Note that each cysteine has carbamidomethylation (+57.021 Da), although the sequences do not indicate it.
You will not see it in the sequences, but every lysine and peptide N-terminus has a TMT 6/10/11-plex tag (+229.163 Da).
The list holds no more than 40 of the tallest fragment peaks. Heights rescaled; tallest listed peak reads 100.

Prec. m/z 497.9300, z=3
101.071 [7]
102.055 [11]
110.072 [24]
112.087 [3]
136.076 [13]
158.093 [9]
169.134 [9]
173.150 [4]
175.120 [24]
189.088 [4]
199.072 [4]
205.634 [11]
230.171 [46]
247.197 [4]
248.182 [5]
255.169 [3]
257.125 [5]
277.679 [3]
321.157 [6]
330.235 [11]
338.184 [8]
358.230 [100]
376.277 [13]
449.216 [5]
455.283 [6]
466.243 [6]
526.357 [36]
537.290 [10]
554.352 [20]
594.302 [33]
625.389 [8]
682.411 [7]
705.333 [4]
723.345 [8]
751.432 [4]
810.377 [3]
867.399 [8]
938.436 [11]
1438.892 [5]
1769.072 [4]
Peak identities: 175.120 is y1 | 338.184 is y2 | 466.243 is y3 | 594.302 is y5 | 723.345 is y6 | 810.377 is y7 | 867.399 is y8 | 938.436 is y9 | 358.230 is b1 | 455.283 is b2 | 554.352 is b3 | 625.389 is b4 | 682.411 is b5 | 158.093 is y1-NH3 | 321.157 is y2-NH3 | 449.216 is y3-NH3 | 705.333 is y6-H2O | 751.432 is b6-H2O | 330.235 is a1 | 526.357 is a3 | 257.125 is GAQ internal | 101.071 is imm Q | 102.055 is imm E | 112.087 is imm R-NH3 | 136.076 is imm Y | 230.171 is tag ion
Peptide matches:
1. QPVAGSEGAQYR (99%)
Chemical formula: C61[13C]4H103N18[15N]O21; Error: +0.1 ppm; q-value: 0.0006; Source protein: Testin (TES, Q9UGI8); Protein positions: 135-146; Precursor neutral mass: 1490.768 Da

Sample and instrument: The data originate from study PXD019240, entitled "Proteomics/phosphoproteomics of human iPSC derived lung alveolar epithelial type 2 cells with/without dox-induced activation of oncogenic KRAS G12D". The sample under study is from Homo sapiens. Conditions of this sample: strain: iPSC line with NKX2-1 GFP and SFTPC tdTomato reporters; material: iPSC-derived alveolar epithelial type 2 cells; genotype: doxycycline-inducible KRAS G12D in AAVS1; extract: whole proteome; tmt mix: doxycycline vs vehicle. Enzyme used for proteolysis: trypsin. The mass spectrometer was Q Exactive HF-X. The software merged each recognised isotope cluster into one peak at charge 1.